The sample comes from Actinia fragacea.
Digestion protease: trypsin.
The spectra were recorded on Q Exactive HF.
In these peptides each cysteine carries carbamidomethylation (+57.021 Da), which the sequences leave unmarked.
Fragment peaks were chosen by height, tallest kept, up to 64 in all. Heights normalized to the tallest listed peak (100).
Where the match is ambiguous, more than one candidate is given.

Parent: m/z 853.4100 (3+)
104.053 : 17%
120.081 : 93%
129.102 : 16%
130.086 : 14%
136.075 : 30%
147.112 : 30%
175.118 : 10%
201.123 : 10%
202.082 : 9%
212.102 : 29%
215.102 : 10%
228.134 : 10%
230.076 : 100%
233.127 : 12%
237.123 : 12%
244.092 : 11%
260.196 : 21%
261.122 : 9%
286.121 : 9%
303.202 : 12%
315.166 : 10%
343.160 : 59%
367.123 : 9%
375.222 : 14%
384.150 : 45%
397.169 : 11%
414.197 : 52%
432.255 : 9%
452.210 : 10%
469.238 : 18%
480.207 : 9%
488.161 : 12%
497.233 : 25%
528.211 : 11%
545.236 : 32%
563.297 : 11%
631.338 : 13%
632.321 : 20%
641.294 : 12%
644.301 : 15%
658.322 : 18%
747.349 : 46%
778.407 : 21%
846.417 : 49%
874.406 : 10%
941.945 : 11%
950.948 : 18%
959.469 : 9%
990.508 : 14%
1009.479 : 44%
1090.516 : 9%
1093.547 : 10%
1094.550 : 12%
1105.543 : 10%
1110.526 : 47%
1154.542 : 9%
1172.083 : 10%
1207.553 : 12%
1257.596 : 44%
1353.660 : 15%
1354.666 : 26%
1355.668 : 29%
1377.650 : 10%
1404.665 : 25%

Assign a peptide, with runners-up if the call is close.
DNIAMLPNGDLFFTYVDQEDIK (99%)

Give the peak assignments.
104.05: immonium M, 120.08: immonium F, 129.10: y1-H2O, 130.09: y1-NH3, 136.08: immonium Y, 147.11: y1, 202.08: a2, 212.10: PN internal, 215.10: VD internal, 228.13: NI internal, 230.08: b2, 244.09: DQ internal, 260.20: y2, 315.17: a3, 343.16: b3, 375.22: y3, 384.15: PNGD internal, 397.17: b4-NH3, 414.20: b4, 488.16: DQED internal, 497.23: PNGDL internal, 528.21: b5-NH3, 545.24: b5, 632.32: y5, 641.29: b6-NH3, 644.30: PNGDLF internal, 658.32: b6, 747.35: y6, 846.42: y7, 941.95: y16-H2O²⁺, 950.95: y16²⁺, 1009.48: y8, 1110.53: y9, 1154.54: b11, 1257.60: y10, 1404.67: y11